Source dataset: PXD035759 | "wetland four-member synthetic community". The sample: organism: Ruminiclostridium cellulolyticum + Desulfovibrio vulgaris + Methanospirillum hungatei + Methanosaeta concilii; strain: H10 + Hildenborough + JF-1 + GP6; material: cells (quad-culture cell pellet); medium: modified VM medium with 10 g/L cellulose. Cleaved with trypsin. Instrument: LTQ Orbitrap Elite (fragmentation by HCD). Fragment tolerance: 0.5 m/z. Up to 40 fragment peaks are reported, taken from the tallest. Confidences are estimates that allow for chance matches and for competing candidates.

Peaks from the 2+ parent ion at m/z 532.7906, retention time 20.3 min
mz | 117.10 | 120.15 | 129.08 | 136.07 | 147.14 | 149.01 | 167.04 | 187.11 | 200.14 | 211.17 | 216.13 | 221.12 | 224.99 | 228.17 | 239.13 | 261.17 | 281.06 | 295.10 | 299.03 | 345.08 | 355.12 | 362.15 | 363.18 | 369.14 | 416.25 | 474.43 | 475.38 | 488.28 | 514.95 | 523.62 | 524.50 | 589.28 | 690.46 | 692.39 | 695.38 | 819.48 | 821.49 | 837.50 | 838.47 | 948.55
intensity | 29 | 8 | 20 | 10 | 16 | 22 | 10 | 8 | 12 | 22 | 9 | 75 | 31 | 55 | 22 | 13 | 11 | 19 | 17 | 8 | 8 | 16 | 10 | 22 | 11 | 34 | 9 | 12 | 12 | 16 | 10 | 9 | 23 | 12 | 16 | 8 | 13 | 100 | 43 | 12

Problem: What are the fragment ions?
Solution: 120.15 (immonium F), 129.08 (y1-H2O), 147.14 (y1), 200.14 (a2), 211.17 (b2-NH3), 228.17 (b2), 261.17 (y2), 295.10 (y5^2), 362.15 (y3), 474.43 (y8-H2O^2), 523.62 (p-H2O^2), 589.28 (y5), 690.46 (y6), 819.48 (y7-H2O), 837.50 (y7), 838.47 (y7 13C), 948.55 (y8-NH3)

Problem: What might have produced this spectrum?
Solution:
1. VQFTNITNK 99%

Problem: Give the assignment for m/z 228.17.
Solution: It is b2 at m/z 228.17: the first 2 residues (VQ), charge 1+.

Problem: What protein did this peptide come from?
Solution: Diguanylate cyclase with GAF sensor (Ccel_1885, B8I390, Ruminiclostridium cellulolyticum), residues 282 to 290.